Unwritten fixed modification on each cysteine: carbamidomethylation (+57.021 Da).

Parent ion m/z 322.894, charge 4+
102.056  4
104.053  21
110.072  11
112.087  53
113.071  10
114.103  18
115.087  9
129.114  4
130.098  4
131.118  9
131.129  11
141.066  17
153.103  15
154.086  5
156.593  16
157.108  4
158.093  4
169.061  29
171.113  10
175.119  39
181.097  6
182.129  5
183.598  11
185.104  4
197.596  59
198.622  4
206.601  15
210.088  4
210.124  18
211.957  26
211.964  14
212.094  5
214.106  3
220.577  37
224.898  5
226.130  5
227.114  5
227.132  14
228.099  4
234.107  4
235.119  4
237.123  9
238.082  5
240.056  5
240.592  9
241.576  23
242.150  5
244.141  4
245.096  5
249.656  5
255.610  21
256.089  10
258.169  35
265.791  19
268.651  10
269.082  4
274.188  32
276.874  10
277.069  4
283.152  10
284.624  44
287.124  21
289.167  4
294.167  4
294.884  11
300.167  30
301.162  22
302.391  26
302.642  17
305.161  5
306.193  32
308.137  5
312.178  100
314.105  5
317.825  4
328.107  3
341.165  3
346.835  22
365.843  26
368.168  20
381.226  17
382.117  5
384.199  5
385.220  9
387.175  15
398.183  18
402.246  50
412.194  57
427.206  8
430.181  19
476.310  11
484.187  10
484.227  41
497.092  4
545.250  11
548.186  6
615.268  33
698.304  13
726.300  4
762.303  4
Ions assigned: 175.119 y_1+; 312.178 y_2+; 156.593 y_2++; 427.206 y_3+; 214.106 y_3++; 484.227 y_4+; 615.268 y_5+; 308.137 y_5++; 762.303 y_6+; 430.181 y_7++; 287.124 y_7+++; 368.168 y_9+++; 387.175 y_10+++; 157.108 y_1-H2O+; 158.093 y_1-NH3+; 294.167 y_2-H2O+; 234.107 y_4-NH3++; 698.304 y_6-CH4SO+; 398.183 y_7-CH4SO++; 169.061 b_2-H2O+; 412.194 b_4-H2O+; 206.601 b_4-H2O++; 102.056 a_1+; 283.152 internal GSR-H2O; 301.162 internal GSR; 548.186 internal PM[Oxidation]MGD; 104.053 imm(M); 110.072 imm(H); 112.087 imm(R-NH3); 129.114 imm(R)
Best match: EGSRPM[Oxidation]MGDHR
Est. probability: 98%
Not ruled out: n/a
Molecular formula: C49H81N19O18S2; Calculated mass: 1287.5448 Da; Intensity explained: 40%; Protein match: Scaffold attachment factor B2 (SAFB2, Q14151); Stretches of unproven order: S3-R4

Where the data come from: The sample derives from Homo sapiens. For digestion, trypsin was used. The spectra were recorded with HCD fragmentation.